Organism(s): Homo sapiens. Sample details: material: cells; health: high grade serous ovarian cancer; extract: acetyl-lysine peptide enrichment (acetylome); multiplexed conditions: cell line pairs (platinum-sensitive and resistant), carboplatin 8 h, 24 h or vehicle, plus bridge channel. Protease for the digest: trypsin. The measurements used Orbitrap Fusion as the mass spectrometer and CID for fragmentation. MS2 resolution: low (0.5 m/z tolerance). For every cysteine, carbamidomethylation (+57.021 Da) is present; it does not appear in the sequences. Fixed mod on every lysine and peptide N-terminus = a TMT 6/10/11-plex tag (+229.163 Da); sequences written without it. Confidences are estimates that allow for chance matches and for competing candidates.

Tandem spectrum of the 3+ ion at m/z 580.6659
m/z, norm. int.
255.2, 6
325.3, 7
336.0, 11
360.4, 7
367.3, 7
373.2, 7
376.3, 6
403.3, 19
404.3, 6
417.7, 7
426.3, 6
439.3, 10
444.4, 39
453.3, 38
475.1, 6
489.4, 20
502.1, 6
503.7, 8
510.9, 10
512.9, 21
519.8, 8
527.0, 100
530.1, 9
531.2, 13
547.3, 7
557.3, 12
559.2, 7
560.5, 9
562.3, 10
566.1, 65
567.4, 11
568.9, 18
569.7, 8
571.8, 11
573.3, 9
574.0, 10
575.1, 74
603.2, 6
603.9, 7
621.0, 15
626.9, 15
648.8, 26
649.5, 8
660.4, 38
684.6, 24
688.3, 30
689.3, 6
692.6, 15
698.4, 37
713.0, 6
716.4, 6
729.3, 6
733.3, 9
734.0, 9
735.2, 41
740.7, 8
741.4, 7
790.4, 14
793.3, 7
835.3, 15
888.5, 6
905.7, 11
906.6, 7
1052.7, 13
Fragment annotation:
y3	373.2
y4	444.4
y6	688.3
y7	835.3
b6	905.7
b6^2+	453.3
b7	1052.7
b7^2+	527.0
b9^2+	648.8
b10^2+	684.6
b11^2+	735.2
y2-NH3	255.2
y4-H2O	426.3
y5-H2O	557.3
b3-NH3	567.4
y6 iso1	689.3
Best hit: RVVYSAFLMATPR
Conf.: 99%
Modified residues: only the fixed ones
Theoretical neutral mass: 1738.9755 Da
Error: +0.2 ppm
Matched intensity: 38%
Protein match: 116 kDa U5 small nuclear ribonucleoprotein component (EFTUD2, Q15029)
Protein's organism: Homo sapiens
Measured neutral mass: 1738.976 Da
Order not shown by the fragments: R1-A6, L8-M9, P12-R13